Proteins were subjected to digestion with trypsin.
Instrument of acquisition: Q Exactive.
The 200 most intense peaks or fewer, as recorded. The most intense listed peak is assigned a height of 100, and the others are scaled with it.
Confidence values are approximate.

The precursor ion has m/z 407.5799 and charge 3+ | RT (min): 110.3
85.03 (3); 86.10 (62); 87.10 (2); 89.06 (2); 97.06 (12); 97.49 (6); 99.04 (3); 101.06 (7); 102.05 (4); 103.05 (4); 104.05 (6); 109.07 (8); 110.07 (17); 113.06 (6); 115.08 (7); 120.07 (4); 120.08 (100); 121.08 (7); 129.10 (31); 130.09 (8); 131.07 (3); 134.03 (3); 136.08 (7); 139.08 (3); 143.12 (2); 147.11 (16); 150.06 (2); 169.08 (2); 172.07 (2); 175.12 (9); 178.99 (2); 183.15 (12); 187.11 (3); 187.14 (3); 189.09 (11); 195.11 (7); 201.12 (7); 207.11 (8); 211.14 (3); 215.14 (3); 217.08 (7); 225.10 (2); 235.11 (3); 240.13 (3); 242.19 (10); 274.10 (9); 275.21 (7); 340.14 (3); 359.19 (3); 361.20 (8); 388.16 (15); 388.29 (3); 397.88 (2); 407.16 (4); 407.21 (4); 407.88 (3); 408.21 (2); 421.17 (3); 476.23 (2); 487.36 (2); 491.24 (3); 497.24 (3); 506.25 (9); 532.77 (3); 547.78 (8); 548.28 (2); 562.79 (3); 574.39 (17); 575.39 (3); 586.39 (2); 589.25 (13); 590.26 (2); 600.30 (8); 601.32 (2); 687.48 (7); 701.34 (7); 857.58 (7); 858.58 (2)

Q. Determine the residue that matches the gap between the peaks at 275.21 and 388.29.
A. The observed gap, 113.08, agrees with the residue mass of leucine or isoleucine (L/I), 113.08.

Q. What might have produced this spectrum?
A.
* FSEGLLSVIKK 99%

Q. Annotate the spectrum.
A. {"86.10": "immonium L/I", "87.10": "immonium L/I isotope", "102.05": "immonium E", "120.08": "immonium F", "121.08": "immonium F isotope", "129.10": "y1-18", "130.09": "y1-17", "147.11": "y1", "187.11": "int. SV", "189.09": "int. SE-28", "201.12": "int. LS", "207.11": "a2", "217.08": "int. SE", "235.11": "b2", "242.19": "int. IK", "274.10": "int. SEG", "275.21": "y2", "388.29": "y3", "421.17": "b4", "487.36": "y4", "574.39": "y5", "575.39": "y5 isotope", "687.48": "y6", "857.58": "y8", "858.58": "y8 isotope"}

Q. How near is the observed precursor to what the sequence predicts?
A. Theoretical m/z 407.5798; mass error +0.2 ppm.